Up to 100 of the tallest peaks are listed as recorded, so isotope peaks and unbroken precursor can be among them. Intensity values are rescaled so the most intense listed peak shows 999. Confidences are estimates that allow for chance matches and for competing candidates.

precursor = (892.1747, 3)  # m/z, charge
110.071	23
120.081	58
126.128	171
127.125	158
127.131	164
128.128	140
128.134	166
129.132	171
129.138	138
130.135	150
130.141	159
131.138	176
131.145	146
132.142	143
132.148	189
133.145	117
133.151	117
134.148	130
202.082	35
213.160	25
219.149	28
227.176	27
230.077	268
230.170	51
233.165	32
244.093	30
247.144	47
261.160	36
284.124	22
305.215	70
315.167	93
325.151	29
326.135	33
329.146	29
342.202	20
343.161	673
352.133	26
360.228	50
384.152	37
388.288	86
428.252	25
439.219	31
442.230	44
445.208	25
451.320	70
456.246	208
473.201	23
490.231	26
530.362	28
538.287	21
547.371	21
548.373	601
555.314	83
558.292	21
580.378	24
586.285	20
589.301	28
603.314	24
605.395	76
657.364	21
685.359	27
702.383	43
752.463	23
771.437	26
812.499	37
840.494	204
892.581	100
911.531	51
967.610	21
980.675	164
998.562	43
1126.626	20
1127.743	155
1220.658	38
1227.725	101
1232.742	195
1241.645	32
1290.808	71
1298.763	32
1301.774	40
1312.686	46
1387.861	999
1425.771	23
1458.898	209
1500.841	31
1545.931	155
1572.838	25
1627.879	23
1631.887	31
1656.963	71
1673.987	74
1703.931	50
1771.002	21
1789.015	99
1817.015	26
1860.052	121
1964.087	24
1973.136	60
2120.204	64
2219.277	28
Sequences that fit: {"NDLIVFLADQSAPYFK(+304.21)PK(+304.21)": 0.99}
Mods: a TMTpro tag on K16 and a TMTpro tag on K18 | Chemical formula: C114[13C]14H198N24[15N]4O33 | Mass error: -0.2 ppm | Bonds covered: 16 of 17 | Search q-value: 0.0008
Peak annotations: 120.08 = immonium F | 126.13 = reporter | 127.13 = reporter | 127.13 = reporter | 128.13 = reporter | 128.13 = reporter | 129.13 = reporter | 129.14 = reporter | 130.14 = reporter | 130.14 = reporter | 131.14 = reporter | 131.15 = reporter | 132.14 = reporter | 132.15 = reporter | 133.15 = reporter | 133.15 = reporter | 134.15 = reporter | 202.08 = a2 | 213.16 = internal IV | 219.15 = internal VF-CO | 227.18 = internal LI | 230.08 = b2 | 233.17 = internal FL-CO | 244.09 = internal DQ | 247.14 = internal VF | 261.16 = internal FL | 305.22 = whole tag | 315.17 = a3 | 325.15 = b3-H2O | 326.14 = b3-NH3 | 342.20 = internal DLI | 343.16 = b3 | 360.23 = internal IVF | 428.25 = a4 | 439.22 = b4-NH3 | 451.32 = y1 | 456.25 = b4 | 530.36 = y2-H2O | 538.29 = b5-NH3 | 548.37 = y2 | 555.31 = b5 | 580.38 = internal FK(+304.21) | 685.36 = b6-NH3 | 702.38 = b6 | 840.49 = internal PYFK(+304.21) | 980.68 = y3 | 1127.74 = y4 | 1290.81 = y5 | 1387.86 = y6 | 1458.90 = y7 | 1545.93 = y8 | 1656.96 = y9-NH3 | 1673.99 = y9 | 1771.00 = y10-H2O | 1789.02 = y10 | 1860.05 = y11 | 1973.14 = y12 | 2120.20 = y13 | 2219.28 = y14

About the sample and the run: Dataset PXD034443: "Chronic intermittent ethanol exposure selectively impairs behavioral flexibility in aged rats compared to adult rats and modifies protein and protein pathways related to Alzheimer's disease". The sample derives from Rattus norvegicus. Conditions of this sample: material: hippocampus; time: young adult (8 weeks old at start); tmt mix: ethanol gavage and water gavage rats; fraction: 11. enzyme=trypsin. Instrument used: Q Exactive HF.